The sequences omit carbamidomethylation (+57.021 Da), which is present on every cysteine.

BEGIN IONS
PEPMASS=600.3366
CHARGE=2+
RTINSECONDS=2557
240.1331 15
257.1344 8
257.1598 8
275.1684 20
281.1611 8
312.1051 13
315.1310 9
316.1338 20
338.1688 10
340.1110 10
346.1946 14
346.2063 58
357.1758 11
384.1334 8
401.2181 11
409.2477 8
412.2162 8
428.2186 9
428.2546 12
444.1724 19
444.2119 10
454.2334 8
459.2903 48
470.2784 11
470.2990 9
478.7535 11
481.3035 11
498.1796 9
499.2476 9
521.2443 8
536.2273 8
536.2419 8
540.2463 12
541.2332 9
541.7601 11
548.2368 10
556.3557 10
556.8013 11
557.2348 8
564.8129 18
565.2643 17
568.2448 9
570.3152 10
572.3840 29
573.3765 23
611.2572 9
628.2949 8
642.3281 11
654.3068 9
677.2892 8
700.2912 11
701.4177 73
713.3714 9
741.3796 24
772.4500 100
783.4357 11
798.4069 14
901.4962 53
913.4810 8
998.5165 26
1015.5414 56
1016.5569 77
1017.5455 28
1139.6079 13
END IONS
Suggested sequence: ALNEAEIIAQK
Posterior probability: 0.99
Other contenders: none
Modified residues: none; Theoretical neutral mass: 1198.6558 Da; Error: +2.4 ppm; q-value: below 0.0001; Protein: Chaperone protein ClpB (clpB, A0A1J7CHJ3); Protein positions: 88-98; Protein's organism: Flavobacterium johnsoniae; Measured neutral mass: 1198.659 Da; Residues whose order the peaks leave open: Q10-K11
Fragment ions: y2-H2O (257.1598) | y2 (275.1684) | b3-H2O (281.1611) | int NEA (315.1310) | y3 (346.2063) | int LNE (357.1758) | b4 (428.2186) | int NEAE (444.1724) | y4 (459.2903) | b5 (499.2476) | y10++ (564.8129) | y5 (572.3840) | b6-NH3 (611.2572) | b6 (628.2949) | y6 (701.4177) | b7 (741.3796) | y7 (772.4500) | y8 (901.4962) | y9-NH3 (998.5165) | y9 (1015.5414)

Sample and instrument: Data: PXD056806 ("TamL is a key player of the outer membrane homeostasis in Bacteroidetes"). Sampled organism(s): Flavobacterium johnsoniae. Experimental condition: medium: CYE medium. Proteins were cut into peptides with trypsin. These spectra were measured on timsTOF Pro.